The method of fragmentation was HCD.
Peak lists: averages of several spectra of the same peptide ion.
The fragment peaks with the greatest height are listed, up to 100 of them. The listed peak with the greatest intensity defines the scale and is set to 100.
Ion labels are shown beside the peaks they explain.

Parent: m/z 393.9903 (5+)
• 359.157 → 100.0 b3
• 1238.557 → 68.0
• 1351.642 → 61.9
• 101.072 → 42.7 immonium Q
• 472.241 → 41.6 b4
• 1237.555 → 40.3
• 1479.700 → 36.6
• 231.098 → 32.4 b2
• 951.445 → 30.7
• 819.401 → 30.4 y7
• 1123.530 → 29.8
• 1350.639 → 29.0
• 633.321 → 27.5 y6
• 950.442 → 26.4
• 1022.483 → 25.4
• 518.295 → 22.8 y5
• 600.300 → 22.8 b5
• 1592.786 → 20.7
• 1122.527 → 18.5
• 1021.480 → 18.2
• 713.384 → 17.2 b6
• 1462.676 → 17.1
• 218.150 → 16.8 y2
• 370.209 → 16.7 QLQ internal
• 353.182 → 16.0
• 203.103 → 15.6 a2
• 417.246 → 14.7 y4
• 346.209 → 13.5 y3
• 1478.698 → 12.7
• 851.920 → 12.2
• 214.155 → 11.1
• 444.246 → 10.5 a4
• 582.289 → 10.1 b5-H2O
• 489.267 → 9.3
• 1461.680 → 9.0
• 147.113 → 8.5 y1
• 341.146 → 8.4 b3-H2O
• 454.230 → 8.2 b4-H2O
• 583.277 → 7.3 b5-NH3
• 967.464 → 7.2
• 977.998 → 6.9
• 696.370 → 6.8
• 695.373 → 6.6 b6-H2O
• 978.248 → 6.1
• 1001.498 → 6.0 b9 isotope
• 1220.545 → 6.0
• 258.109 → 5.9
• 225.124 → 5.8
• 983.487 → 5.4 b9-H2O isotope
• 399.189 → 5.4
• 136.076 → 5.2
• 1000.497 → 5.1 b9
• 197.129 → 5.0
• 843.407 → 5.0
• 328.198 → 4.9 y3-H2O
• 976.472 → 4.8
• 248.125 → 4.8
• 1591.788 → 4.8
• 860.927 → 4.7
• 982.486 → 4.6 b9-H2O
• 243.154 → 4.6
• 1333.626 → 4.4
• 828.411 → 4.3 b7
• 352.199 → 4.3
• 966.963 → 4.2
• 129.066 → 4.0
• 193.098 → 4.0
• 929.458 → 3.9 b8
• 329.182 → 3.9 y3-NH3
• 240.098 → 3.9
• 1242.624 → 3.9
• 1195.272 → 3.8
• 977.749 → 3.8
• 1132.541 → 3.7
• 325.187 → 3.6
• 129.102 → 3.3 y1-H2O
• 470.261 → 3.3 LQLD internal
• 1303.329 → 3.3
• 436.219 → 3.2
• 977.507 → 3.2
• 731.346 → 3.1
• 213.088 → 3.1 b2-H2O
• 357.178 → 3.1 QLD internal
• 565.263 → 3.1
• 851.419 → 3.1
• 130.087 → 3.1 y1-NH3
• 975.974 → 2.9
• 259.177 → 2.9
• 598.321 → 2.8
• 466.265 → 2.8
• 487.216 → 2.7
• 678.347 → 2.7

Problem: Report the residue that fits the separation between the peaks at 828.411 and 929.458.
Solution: Difference 101.047, in line with threonine (T) (residue mass 101.048).

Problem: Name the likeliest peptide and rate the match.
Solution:
1. TEQLQLDTAM[+15.9949]WDTAQAK, secure

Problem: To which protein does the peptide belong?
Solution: D-galactose/methyl-galactoside binding periplasmic protein MglB (mglB, P0AEE5), residues 196 to 212.